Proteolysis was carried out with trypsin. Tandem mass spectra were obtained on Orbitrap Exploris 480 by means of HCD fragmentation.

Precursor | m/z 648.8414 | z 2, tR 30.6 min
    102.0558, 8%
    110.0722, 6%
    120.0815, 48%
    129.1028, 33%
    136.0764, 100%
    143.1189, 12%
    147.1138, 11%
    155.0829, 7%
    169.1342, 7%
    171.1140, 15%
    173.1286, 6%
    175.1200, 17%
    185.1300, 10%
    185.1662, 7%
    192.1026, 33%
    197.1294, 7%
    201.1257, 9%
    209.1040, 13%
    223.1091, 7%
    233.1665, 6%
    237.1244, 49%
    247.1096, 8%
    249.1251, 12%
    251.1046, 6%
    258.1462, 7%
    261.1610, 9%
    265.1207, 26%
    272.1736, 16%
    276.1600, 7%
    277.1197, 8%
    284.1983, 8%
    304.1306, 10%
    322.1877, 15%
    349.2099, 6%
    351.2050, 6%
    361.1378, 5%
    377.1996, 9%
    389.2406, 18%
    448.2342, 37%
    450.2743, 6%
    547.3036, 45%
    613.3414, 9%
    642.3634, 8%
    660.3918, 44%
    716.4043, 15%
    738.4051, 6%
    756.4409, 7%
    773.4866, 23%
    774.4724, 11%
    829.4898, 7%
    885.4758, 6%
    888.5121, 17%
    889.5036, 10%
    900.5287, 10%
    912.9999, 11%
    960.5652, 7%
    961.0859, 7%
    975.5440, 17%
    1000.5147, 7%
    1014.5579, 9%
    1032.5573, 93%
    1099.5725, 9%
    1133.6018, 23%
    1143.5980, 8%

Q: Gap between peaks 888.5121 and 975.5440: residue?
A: The step is 87.0319; serine (S) has residue mass 87.0320 and matches it.

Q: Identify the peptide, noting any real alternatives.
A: YTGSDLLVAMAR - 0.99

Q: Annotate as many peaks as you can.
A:
136.0764	immonium Y
175.1200	y1
237.1244	a2
247.1096	b2-H2O
265.1207	b2
284.1983	internal LVA
304.1306	b3-H2O
322.1877	y6-NH3²⁺
361.1378	internal TGSD
377.1996	y3
448.2342	y4
547.3036	y5
660.3918	y6
756.4409	y7-NH3
773.4866	y7
888.5121	y8
975.5440	y9
1014.5579	y10-H2O
1032.5573	y10
1133.6018	y11
Probably co-isolated: VASYFVTPGPVVYIVDKDGHVTTK, 4+, precursor 648.85. Ions: y1 147.1138, b2 171.1140, b3 258.1462, y3 349.2099, y6 642.3634, y9 1000.5147